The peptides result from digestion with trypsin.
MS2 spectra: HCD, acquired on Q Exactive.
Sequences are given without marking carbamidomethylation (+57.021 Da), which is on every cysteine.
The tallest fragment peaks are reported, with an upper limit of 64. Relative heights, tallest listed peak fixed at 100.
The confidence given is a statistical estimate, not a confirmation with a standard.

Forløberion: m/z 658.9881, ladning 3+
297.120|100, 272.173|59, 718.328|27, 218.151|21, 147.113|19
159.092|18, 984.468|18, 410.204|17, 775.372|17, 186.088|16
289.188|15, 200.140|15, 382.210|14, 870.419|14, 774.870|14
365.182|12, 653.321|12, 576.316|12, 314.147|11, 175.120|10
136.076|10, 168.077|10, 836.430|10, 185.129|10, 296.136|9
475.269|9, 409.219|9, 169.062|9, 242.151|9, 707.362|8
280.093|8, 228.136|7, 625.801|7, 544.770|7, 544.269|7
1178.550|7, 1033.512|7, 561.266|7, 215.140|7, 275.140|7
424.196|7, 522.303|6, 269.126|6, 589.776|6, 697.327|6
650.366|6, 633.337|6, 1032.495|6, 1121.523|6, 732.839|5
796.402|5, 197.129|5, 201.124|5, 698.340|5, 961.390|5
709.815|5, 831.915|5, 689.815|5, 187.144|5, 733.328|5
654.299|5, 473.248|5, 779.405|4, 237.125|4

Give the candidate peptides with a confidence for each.
QGQLLGAEGHNYMTWAAK - very high, 99%

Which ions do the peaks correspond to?
imm. Y	136.076
y1	147.113
imm. W	159.092
b2-H2O	168.077
b2-NH3	169.062
b2	186.088
y2-H2O	200.140
y2-NH3	201.124
y2	218.151
int. QL	242.151
y3	289.188
b3-H2O	296.136
b3-NH3	297.120
b3	314.147
b4-H2O	409.219
b4-NH3	410.204
y4	475.269
b5-H2O	522.303
b11-H2O²⁺	544.269
b11-H2O²⁺ M+1	544.770
y9²⁺	561.266
y5	576.316
y10²⁺	589.776
b12-H2O²⁺	625.801
b7-H2O	650.366
parent-NH3³⁺	653.321
y11²⁺	654.299
y12²⁺	689.815
y6	707.362
y13-NH3²⁺	709.815
y13²⁺	718.328
y14²⁺	774.870
y14²⁺ M+1	775.372
b8-H2O	779.405
b9-H2O	836.430
y7	870.419
y8	984.468
y9	1121.523
y10	1178.550